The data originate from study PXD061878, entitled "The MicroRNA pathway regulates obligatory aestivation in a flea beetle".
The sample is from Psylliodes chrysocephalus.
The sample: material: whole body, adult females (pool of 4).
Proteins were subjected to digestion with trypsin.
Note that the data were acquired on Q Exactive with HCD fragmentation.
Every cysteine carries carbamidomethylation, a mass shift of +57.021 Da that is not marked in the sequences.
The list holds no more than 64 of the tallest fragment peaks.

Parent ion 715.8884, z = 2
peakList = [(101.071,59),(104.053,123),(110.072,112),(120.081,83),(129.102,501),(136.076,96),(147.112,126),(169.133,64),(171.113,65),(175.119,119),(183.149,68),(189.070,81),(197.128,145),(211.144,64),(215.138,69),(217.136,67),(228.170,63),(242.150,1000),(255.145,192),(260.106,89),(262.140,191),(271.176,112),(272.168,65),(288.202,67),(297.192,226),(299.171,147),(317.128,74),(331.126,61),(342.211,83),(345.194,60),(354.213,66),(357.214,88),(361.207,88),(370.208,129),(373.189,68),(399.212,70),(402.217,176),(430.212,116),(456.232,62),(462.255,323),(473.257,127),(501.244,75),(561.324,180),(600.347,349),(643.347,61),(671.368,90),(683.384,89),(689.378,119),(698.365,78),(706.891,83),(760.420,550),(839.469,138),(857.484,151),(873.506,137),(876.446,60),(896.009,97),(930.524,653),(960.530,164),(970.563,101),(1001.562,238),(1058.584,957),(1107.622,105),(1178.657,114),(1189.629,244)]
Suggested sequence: AGLMGAGIAQVTVDK
Confidence in the match: 99%
Chemical formula: C61H107N17O20S; Theoretical neutral mass: 1429.7599 Da; Explained intensity: 65%; Bond coverage: 12 of 14; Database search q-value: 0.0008; Termini: one end was not made by the enzyme; Residues the ladder does not order: A1-L3
Fragment annotation: 147.112 (y1 +K), 262.140 (y2 +D), 361.207 (y3 +V), 462.255 (y4 +T), 561.324 (y5 +V), 689.378 (y6 +Q), 760.420 (y7 +A), 873.506 (y8 +I), 930.524 (y9 +G), 1001.562 (y10 +A), 1058.584 (y11 +G), 1189.629 (y12 +M), 242.150 (b3 +AGL), 373.189 (b4 +M), 430.212 (b5 +G), 501.244 (b6 +A), 129.102 (y1-18), 643.347 (y13-17(2+)), 101.071 (a2), 345.194 (a4), 402.217 (a5), 473.257 (a6), 171.113 (int. GL), 189.070 (int. MG), 260.106 (int. MGA), 299.171 (int. AQV), 317.128 (int. MGAG), 370.208 (int. GIAQ), 104.053 (Imm-M)